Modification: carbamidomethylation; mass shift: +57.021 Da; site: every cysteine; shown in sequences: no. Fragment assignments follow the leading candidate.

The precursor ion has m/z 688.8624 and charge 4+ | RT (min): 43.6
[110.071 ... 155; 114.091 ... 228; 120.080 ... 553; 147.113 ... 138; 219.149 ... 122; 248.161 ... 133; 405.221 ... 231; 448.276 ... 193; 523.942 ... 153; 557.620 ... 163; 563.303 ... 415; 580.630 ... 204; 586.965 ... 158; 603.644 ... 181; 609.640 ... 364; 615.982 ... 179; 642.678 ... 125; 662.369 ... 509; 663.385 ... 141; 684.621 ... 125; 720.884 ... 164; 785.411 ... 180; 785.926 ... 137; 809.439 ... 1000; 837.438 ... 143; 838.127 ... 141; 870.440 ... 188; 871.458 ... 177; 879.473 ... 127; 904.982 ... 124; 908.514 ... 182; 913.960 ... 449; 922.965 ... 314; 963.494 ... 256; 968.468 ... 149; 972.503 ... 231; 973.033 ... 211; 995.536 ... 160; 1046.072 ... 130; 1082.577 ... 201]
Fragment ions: 147.113 = y1 +K, 248.161 = y2 +T, 448.276 = y4 +SL, 563.303 = y5 +D, 662.369 = y6 +V, 809.439 = y7 +F, 405.221 = y7²⁺, 908.514 = y8 +V, 995.536 = y9 +S, 1082.577 = y10 +S, 837.438 = y23³⁺, 720.884 = b13²⁺, 785.411 = b14²⁺ +E, 523.942 = b14³⁺, 557.620 = b15³⁺ +T, 922.965 = b17²⁺ +SS, 972.503 = b18²⁺ +V, 870.440 = b16-H2O²⁺, 913.960 = b17-H2O²⁺, 963.494 = b18-H2O²⁺, 114.091 = a1, 110.071 = imm. H, 120.080 = imm. F
Assignment: (ac)-VTGPRLVSNHSLHETSSVFVDSLTK (confident, 99%)
PTMs: acetylation on the N-terminus | Mass error: +0.5 ppm | Organism: Homo sapiens | Precursor neutral mass: 2751.420 Da | Order taken from the database: V1-T2, G3-H13, S22-L23

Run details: The sample was taken from Homo sapiens. Protease: trypsin. MS/MS fragmentation: HCD.